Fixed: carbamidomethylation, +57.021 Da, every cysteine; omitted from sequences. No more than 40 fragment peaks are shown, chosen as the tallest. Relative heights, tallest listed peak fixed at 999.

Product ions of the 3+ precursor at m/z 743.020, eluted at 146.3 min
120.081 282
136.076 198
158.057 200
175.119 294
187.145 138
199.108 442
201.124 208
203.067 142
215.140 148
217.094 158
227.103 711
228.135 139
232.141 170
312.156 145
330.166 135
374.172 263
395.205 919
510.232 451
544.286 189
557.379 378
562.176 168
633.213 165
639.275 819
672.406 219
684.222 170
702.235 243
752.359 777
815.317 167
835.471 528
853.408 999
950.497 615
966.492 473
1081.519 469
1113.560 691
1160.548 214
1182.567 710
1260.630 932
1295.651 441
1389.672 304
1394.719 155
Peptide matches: {"[+43.0058]-GGSDSDASLVITDLTLEDYGR": "65%", "something unlisted": "35%"}
Neutral mass: 2226.038 Da
Annotated peaks: y7 (853.408), y3 (395.205), y5 (639.275), y6 (752.359), y10 (1182.567), y8 (966.492), y9 (1081.519), y4 (510.232), y11 (1295.651), y1 (175.119), b8-H2O (702.235), int SL (201.124), b2 (158.057), immonium Y (136.076), y2 (232.141), b6 (562.176), b9-H2O (815.317), b7 (633.213), a3 (217.094), y12 (1394.719), int IT (215.140), int ITD-H2O (312.156), int SD (203.067), int IT-CO (187.145), int ITD (330.166)

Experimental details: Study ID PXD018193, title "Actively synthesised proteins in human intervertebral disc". The sample was taken from Homo sapiens. Recorded for this sample: material: annulus fibrosus; clinical group: adolescent idiopathic scoliosis (young, non-degenerated); treatment: ex vivo explant culture with heavy arginine and lysine in hypoxia (1% oxygen); time: 7 days; medium: arginine- and lysine-free alpha-MEM with 10% dialysed FBS, Arg6 and Lys4. Digestion enzyme: trypsin. Instrument = Orbitrap Fusion Lumos; fragmentation = HCD.